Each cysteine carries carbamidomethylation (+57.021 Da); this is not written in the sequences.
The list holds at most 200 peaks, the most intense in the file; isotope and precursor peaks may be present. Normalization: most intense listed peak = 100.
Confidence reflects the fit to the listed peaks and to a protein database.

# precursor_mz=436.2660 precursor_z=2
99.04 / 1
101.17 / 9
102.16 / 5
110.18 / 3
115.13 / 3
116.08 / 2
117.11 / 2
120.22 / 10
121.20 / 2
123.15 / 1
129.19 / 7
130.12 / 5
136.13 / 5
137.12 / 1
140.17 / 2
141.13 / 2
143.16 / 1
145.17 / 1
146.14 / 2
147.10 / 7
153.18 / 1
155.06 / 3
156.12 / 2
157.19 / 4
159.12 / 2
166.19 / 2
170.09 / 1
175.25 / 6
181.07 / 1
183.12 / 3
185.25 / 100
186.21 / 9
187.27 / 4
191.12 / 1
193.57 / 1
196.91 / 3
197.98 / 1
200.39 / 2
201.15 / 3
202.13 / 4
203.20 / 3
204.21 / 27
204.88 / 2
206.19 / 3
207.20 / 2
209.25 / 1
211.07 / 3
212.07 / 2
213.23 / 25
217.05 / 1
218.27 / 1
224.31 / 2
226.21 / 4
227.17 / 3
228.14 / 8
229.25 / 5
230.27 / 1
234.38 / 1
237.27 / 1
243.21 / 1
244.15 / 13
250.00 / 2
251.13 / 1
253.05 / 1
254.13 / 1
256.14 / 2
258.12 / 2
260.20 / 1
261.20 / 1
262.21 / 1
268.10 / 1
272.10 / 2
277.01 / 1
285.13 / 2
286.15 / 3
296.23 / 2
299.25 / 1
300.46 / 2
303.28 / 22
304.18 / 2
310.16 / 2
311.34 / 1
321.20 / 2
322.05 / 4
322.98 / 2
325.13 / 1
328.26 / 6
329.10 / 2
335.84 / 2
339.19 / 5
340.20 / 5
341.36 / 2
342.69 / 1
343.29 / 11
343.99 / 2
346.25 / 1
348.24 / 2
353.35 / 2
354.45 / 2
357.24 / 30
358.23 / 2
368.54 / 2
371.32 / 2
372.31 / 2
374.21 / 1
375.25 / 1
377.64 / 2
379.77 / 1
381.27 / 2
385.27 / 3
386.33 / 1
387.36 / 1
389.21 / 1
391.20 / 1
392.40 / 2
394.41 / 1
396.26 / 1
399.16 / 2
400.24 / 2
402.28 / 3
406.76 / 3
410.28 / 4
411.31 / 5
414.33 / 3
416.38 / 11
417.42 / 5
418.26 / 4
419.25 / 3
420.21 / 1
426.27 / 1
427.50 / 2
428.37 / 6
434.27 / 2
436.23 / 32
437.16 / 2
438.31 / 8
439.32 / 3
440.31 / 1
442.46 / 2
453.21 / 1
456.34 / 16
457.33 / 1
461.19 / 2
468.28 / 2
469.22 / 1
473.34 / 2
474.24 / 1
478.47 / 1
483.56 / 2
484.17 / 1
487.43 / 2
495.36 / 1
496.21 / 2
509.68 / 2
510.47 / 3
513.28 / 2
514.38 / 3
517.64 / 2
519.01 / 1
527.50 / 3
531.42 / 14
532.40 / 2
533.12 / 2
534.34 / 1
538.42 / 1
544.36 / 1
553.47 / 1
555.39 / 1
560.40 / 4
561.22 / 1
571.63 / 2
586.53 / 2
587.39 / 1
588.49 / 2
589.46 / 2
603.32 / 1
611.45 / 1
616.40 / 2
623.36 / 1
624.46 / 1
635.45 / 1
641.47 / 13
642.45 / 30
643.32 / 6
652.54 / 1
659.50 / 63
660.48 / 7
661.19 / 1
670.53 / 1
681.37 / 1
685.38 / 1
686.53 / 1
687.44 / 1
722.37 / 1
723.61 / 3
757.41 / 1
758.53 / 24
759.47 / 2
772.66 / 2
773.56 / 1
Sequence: IVQDLVGK, very strong, 99%
Modified residues: none; Elemental formula: C39H70N10O12; Observed mass: 870.517 Da; Order taken from the database: none
Assignments:
| m/z | ion |
|---|---|
| 185.25 | a2 |
| 659.50 | y6 |
| 642.45 | y6-NH3 |
| 204.21 | y2 |
| 213.23 | b2 |
| 758.53 | y7 |
| 303.28 | y3 |
| 456.34 | b4 |
| 531.42 | y5 |
| 641.47 | y6-H2O |
| 416.38 | y4 |
| 438.31 | b4-H2O |
| 660.48 | y6+i |
| 147.10 | y1 |
| 129.19 | y1-H2O |
| 643.32 | y6-NH3+i |
| 514.38 | y5-NH3 |
| 759.47 | y7+i |
| 532.40 | y5+i |
| 457.33 | b4+i |

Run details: Protein cleavage by trypsin. The data were collected using HCD fragmentation. Fragment masses are of low resolution, good to about 0.5 m/z.